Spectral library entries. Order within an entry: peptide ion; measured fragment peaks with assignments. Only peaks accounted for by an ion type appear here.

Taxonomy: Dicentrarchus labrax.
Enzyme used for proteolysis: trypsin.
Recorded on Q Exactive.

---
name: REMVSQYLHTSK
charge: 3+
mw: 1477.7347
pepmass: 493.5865
mz: [102.0554, 110.0717, 129.1024, 130.0864, 136.0757, 147.1129, 286.1517, 335.1920, 389.1956, 417.1908, 472.2500, 488.2665, 516.2607, 585.2807, 603.2915, 731.3494]
relInt: [197, 875, 1000, 429, 730, 543, 226, 189, 169, 402, 245, 222, 466, 227, 180, 279]
ann: ["Imm-E", "Imm-H", "y1-18", "y1-17", "Imm-Y", "y1", "b2", "y3", "a3", "b3", "y4", "a4", "b4", "b5-18", "b5", "b6"]
How sure: 99%

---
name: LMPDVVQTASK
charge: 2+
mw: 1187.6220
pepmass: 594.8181
mz: [84.0813, 86.0970, 104.0532, 129.1023, 130.0863, 147.1128, 217.1367, 312.1547, 406.2293, 472.7556, 517.2635, 534.2877, 633.3557, 732.4243, 847.4498, 944.5043]
relInt: [433, 849, 183, 599, 321, 382, 966, 479, 233, 1000, 165, 407, 419, 514, 580, 503]
ann: ["Imm-K-17", "Imm-L/I", "Imm-M", "y1-18", "y1-17", "y1", "a2", "int PDV", "y4", "y9(2+)", "y5-17", "y5", "y6", "y7", "y8", "y9"]
How sure: 98%

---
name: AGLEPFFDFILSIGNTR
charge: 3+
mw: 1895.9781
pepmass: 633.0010
mz: [173.1283, 175.1186, 201.1230, 217.1333, 227.1021, 242.1499, 243.1338, 245.1282, 390.2090, 430.2021, 447.2304, 507.2231, 560.3145, 647.3467, 654.2879, 742.4205, 760.4270, 873.5120, 877.4114, 1024.4780]
relInt: [251, 131, 120, 225, 99, 168, 90, 227, 157, 103, 782, 422, 375, 1000, 98, 99, 535, 138, 112, 136]
ann: ["int LS-28", "y1", "int LS", "int PF-28", "int EP", "b3", "int LE", "int PF", "y3", "y4-17", "y4", "int PFFD", "y5", "y6", "int PFFDF", "y7-18", "y7", "y8", "b8", "b9"]
How sure: 99%